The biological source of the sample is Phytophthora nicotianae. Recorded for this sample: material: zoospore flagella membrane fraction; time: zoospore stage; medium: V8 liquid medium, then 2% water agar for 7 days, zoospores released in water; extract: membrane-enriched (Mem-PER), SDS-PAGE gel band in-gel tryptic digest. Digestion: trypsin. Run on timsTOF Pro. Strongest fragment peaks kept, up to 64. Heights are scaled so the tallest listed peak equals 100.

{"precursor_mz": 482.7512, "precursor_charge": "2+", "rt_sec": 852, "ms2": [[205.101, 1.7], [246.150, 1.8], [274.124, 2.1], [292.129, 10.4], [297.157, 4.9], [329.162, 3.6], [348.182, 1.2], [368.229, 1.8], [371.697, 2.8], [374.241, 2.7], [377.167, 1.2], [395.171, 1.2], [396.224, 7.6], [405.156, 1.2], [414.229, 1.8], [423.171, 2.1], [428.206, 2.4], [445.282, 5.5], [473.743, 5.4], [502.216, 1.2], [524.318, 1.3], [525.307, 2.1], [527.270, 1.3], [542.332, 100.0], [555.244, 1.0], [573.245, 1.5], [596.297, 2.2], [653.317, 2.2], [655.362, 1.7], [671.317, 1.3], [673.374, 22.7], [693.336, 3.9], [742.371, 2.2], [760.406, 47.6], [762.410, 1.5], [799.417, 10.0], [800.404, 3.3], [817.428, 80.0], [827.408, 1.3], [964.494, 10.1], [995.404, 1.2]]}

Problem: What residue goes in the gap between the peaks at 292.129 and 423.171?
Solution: Spacing 131.042 -> methionine (M), residue mass 131.040.

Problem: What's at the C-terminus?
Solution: Lysine (K)

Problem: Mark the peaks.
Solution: 374.241 is y3, 445.282 is y4, 542.332 is y5, 673.374 is y6, 760.406 is y7, 817.428 is y8, 205.101 is b2, 292.129 is b3, 423.171 is b4, 525.307 is y5-NH3, 371.697 is y7-H2O^2, 799.417 is y8-H2O, 800.404 is y8-NH3, 274.124 is b3-H2O, 405.156 is b4-H2O, 502.216 is b5-H2O, 573.245 is b6-H2O, 473.743 is precursor-H2O^2, 964.494 is precursor, 297.157 is PAQ internal, 396.224 is PAQV internal

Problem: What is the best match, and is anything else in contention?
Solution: FGSMPAQVK
Posterior probability: 99%

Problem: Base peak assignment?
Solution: m/z 542.332 is identified as y5, representing the last 5 residues (PAQVK), charge 1+.